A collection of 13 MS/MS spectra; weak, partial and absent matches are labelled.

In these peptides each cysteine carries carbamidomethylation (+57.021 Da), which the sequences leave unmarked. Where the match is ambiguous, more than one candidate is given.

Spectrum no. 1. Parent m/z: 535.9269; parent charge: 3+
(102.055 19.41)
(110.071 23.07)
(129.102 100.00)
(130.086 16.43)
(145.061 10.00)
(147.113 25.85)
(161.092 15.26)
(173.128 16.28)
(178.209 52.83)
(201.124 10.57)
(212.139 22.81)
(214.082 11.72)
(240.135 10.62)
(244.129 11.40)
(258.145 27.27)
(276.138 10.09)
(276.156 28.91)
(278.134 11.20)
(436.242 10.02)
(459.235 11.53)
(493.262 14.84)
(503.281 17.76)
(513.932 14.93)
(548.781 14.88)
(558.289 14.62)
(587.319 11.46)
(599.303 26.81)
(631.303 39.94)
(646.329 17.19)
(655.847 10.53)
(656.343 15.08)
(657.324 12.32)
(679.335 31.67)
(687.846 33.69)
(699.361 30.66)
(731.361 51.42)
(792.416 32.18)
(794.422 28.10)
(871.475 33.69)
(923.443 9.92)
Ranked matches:
1. [Acetyl]-TSLM[Oxidation]ENPKNNRDK at M+1 (high)
Peaks accounted for:
- 129.102: y1-H2O
- 731.361: y12++
- 631.303: y10++
- 687.846: y11++
- 871.475: y7
- 679.335: y11-NH3++
- 699.361: y12-CH4SO++
- 599.303: y10-CH4SO++
- 147.113: y1
- 102.055: imm E
- 646.329: y5
- 130.086: y1-NH3
- 656.343: y11-CH4SO++ 13C
- 548.781: y9-H2O++
- 493.262: y8++
- 244.129: y2-H2O
- 655.847: y11-CH4SO++
- 436.242: y7++

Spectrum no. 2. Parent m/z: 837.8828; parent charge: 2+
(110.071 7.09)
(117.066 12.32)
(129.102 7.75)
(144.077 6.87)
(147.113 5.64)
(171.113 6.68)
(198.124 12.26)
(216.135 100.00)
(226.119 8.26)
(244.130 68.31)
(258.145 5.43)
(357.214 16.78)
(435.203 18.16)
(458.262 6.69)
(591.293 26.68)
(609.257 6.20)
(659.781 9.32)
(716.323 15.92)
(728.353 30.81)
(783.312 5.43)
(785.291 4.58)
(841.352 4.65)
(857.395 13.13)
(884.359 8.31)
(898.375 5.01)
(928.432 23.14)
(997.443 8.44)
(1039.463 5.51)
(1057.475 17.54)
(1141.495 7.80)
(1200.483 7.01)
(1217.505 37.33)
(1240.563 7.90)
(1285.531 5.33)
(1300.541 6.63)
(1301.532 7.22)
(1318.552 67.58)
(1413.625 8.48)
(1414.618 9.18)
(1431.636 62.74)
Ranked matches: none found

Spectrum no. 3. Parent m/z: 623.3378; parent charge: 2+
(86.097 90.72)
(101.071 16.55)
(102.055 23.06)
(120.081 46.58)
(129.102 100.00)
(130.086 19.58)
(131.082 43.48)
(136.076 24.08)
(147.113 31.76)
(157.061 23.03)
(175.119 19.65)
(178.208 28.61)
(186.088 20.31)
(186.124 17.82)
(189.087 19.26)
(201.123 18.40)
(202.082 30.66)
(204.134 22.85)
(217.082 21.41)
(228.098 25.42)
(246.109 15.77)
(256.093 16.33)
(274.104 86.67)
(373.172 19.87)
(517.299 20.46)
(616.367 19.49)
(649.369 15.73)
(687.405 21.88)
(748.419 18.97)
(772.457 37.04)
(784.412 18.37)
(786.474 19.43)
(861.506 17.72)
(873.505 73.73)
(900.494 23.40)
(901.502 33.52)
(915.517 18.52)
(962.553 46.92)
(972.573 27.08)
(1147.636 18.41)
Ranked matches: no confident match

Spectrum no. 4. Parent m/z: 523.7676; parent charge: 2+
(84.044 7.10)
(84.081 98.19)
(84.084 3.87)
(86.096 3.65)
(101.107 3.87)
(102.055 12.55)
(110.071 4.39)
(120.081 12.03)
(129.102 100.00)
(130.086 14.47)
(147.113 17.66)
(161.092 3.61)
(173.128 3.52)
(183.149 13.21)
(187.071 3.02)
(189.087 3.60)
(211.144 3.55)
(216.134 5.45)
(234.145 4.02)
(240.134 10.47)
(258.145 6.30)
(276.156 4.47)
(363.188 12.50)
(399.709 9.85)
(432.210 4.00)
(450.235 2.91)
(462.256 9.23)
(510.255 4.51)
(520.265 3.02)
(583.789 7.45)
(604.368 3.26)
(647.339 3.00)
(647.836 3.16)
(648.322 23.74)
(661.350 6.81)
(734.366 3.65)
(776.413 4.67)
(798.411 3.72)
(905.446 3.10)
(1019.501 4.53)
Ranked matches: no peptide assigned

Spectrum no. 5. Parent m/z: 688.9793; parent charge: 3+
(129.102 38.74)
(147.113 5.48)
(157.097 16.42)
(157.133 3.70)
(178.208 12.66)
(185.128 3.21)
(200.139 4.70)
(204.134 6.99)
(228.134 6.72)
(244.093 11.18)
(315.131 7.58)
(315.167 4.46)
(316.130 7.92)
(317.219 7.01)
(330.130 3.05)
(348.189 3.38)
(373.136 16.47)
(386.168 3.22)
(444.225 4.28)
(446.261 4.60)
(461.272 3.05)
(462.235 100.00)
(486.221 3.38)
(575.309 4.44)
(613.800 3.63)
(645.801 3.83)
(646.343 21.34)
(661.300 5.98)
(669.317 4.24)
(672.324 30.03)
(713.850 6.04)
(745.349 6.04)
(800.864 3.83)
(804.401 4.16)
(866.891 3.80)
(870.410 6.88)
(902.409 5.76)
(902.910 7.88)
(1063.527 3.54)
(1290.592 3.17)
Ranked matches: no peptide assigned

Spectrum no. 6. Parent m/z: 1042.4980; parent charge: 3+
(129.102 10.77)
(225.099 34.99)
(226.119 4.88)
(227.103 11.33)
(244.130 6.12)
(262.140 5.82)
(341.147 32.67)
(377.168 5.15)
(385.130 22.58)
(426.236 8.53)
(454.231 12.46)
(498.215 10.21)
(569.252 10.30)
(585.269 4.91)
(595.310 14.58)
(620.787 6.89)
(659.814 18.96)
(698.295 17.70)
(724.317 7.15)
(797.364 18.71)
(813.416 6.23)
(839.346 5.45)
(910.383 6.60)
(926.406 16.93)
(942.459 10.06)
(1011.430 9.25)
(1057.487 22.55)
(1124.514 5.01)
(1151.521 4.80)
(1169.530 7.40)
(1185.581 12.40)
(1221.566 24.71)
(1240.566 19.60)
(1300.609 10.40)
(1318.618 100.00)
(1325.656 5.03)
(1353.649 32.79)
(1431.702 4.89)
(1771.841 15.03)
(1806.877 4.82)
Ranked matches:
1. SHCIAEVEKDAIPENLPPLTADFAEDKD at M+1 (high)
Peaks accounted for:
- 1318.618: y12
- 225.099: b2
- 1353.649: b12
- 341.147: int. PEN
- 1221.566: y11
- 385.130: b3
- 1240.566: b11
- 659.814: y12++
- 797.364: b7
- 698.295: b6
- 926.406: b8
- 1771.841: y16
- 595.310: int. PPLTAD
- 454.231: int. IPEN
- 227.103: int. PE
- 1300.609: y12-H2O
- 569.252: b5
- 498.215: b4
- 1011.430: y9
- 1169.530: b10
- 724.317: y6
- 620.787: b11++
- 910.383: y8
- 244.130: y2-H2O
- 262.140: y2
- 839.346: y7
- 377.168: y3
- 1325.656: a12
- 1124.514: y10
- 585.269: b10++
- 1431.702: y13
- 1806.877: b16
- 1151.521: b10-H2O

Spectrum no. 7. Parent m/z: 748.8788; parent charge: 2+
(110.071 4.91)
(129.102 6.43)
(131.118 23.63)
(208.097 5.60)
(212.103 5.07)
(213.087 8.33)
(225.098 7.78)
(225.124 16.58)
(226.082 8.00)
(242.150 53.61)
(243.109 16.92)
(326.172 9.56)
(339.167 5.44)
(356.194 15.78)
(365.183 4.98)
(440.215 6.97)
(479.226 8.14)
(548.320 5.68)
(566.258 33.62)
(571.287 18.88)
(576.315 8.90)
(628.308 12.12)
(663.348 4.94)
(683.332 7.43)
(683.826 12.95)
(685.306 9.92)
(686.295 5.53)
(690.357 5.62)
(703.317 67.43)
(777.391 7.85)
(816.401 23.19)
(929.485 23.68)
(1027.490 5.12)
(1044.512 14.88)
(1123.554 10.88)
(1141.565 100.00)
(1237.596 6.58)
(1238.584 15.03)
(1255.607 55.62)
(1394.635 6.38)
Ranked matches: no reliable match

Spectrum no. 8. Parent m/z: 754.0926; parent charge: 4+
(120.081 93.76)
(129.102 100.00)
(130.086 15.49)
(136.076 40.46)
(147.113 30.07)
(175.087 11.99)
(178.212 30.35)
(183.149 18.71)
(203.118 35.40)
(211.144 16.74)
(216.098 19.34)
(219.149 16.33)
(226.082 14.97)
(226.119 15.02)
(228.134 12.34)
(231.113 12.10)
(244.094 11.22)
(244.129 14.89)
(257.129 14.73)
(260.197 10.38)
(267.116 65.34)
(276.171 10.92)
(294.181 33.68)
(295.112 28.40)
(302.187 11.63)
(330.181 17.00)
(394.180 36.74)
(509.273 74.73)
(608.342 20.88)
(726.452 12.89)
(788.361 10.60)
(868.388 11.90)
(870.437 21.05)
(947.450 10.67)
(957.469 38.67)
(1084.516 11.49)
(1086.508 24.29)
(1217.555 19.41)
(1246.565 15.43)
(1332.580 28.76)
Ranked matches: none found

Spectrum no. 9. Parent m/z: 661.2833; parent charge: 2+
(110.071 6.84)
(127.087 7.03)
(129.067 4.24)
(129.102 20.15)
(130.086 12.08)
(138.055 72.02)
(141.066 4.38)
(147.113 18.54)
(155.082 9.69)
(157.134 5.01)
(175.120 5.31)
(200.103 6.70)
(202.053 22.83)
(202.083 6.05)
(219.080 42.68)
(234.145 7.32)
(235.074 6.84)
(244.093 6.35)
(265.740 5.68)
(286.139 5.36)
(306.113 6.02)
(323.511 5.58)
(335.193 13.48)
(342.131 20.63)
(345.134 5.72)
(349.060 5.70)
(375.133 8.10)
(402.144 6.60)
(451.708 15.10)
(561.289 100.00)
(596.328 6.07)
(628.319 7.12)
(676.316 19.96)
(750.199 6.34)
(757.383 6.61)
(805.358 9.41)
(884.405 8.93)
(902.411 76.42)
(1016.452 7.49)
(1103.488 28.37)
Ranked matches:
1. AM[Oxidation]SNPEDPESTK (high)
Peaks accounted for:
- 561.289: y5
- 902.411: y8
- 219.080: b2
- 1103.488: y10
- 342.131: int. PED
- 129.102: y1-H2O
- 676.316: y6
- 147.113: y1
- 451.708: y8++
- 335.193: y3
- 130.086: y1-NH3
- 155.082: b2-CH4SO
- 805.358: y7
- 884.405: y8-H2O
- 1016.452: y9
- 235.074: int. M[Oxidation]S
- 402.144: b4-H2O
- 202.083: int. SN
- 306.113: b3

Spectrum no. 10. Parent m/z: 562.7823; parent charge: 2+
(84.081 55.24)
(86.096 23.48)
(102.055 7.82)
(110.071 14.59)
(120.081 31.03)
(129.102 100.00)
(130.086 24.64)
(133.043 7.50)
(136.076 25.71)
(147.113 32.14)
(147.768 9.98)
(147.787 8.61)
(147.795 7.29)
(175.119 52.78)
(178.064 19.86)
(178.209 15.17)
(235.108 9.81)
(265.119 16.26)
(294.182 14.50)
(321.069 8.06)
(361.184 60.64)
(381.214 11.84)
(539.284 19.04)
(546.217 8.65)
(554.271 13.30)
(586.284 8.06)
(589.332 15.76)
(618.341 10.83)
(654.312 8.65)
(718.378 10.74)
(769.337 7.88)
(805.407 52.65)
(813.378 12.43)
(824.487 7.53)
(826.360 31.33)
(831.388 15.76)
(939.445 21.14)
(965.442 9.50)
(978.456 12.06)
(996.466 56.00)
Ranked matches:
1. KDINN[Deamidated]YTQK (fairly high)
Peaks accounted for:
- 129.102: y1-H2O
- 996.466: y8
- 84.081: imm K-NH3
- 147.113: y1
- 136.076: imm Y
- 130.086: y1-NH3
- 86.096: imm L/I
- 539.284: y4
- 554.271: precursor-NH3++
- 978.456: b8
- 654.312: y5
- 586.284: b5

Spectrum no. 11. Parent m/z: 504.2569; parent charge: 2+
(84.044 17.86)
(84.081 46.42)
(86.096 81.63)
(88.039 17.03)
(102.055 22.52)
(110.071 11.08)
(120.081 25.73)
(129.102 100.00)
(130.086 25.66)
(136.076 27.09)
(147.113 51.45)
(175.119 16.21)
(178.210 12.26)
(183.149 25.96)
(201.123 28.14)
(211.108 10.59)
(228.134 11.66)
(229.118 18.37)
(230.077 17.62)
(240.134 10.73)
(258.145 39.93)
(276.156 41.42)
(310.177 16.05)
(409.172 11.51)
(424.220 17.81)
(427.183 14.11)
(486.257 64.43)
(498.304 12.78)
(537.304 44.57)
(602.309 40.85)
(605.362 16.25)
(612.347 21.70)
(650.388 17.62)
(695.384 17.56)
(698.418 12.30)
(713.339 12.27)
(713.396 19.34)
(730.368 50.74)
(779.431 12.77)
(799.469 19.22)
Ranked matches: not identified

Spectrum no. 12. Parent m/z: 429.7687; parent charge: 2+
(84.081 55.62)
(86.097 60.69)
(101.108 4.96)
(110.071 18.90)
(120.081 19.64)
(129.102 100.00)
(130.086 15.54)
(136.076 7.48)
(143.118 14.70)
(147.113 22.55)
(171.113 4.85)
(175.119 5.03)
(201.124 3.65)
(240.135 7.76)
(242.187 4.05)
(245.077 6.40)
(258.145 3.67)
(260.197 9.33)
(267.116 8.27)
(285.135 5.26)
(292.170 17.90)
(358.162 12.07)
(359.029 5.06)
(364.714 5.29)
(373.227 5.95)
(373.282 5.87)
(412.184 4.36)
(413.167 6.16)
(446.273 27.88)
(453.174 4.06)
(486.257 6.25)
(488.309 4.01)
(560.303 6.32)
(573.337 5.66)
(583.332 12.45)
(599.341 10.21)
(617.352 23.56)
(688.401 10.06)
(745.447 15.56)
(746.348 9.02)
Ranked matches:
1. LKEN[Deamidated]LLK (high)
Peaks accounted for:
- 129.102: y1-H2O
- 86.097: imm L/I
- 84.081: imm K-NH3
- 617.352: y5
- 147.113: y1
- 745.447: y6
- 130.086: y1-NH3
- 358.162: int. EN[Deamidated]L
- 599.341: b5
- 260.197: y2
- 486.257: b4
- 373.227: y6++
- 373.282: y3
- 364.714: y6-NH3++
- 101.108: imm K
- 242.187: b2
- 488.309: y4

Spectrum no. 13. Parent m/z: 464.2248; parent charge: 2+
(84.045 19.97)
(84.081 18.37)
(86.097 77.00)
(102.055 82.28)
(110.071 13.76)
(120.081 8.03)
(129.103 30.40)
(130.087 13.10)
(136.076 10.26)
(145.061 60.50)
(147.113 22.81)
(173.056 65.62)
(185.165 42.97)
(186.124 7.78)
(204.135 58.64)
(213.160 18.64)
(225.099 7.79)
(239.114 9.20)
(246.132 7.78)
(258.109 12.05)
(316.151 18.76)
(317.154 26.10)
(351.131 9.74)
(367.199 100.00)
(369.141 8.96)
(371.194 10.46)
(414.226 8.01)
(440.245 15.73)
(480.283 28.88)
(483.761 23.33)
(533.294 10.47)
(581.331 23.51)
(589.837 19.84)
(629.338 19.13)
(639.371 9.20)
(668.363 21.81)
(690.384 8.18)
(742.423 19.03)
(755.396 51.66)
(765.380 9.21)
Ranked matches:
1. [Acetyl]-ESSTIYGK at M+1 (fairly high)
Peaks accounted for:
- 367.199: y3
- 102.055: imm E
- 86.097: imm L/I
- 204.135: y2
- 755.396: y7
- 129.103: y1-H2O
- 480.283: y4
- 581.331: y5
- 147.113: y1
- 668.363: y6
- 84.045: imm E-H2O
- 84.081: imm K-NH3
- 130.087: y1-NH3
- 136.076: imm Y
- 186.124: y2-H2O

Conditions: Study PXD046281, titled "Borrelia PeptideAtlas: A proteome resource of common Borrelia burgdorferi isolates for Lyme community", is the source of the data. Species sampled: Borreliella burgdorferi. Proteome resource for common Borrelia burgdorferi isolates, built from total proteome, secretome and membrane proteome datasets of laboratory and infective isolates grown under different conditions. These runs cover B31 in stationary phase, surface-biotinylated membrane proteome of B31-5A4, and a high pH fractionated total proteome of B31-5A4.